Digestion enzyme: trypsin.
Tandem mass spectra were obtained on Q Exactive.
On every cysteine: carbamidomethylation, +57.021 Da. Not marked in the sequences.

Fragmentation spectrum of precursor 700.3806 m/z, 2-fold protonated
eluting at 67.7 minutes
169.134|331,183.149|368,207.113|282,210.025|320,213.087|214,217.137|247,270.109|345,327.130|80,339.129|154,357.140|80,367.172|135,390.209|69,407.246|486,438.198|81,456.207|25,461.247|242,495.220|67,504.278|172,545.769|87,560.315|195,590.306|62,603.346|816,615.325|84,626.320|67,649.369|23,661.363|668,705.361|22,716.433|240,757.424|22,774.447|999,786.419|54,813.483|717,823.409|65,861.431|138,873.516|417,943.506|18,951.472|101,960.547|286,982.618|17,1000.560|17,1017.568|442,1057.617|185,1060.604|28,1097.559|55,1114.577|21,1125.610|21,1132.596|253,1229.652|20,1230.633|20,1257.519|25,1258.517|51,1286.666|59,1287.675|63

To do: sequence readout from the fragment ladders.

The precursor sits at m/z 700.3806 with charge 2+, so the neutral mass is 1398.747 Da.

Reading from the C-terminal end, the y series starts at water plus a proton (19.018):
y ion 390.209: +371.191 = a gap, left open
y ion 461.247: +71.038 = A
y ion 560.315: +99.068 = V
y ion 661.363: +101.048 = T
y ion 774.447: +113.084 = L/I
y ion 873.516: +99.069 = V
y ion 960.547: +87.031 = S
y ion 1017.568: +57.021 = G
y ion 1132.596: +115.028 = D
y ion 1229.652: +97.056 = P
y ion 1286.666: +57.014 = G
From the end of the y ladder to the whole peptide (MH+): 113.09 = L/I

Result: LGPDGSVLTVA[371.191], incomplete where a mass is shown. I and L are not distinguished.

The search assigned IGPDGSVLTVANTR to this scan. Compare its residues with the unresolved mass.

371.191: NTR, 371.192 by calculation
Calculated mass 1398.747 Da; observed 1398.747 Da.

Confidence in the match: 0.99
Assigned peaks: 390.209 -> y3 +NTR; 461.247 -> y4 +A; 560.315 -> y5 +V; 661.363 -> y6 +T; 774.447 -> y7 +L; 873.516 -> y8 +V; 960.547 -> y9 +S; 1017.568 -> y10 +G; 1132.596 -> y11 +D; 1229.652 -> y12 +P; 615.325 -> y12 2+; 1286.666 -> y13 +G; 626.320 -> b7; 757.424 -> y7-NH3; 1114.577 -> y11-H2O; 270.109 -> internal GPD; 327.130 -> internal GPDG; 357.140 -> internal PDGS; 456.207 -> internal PDGSV; 1287.675 -> y13 isotope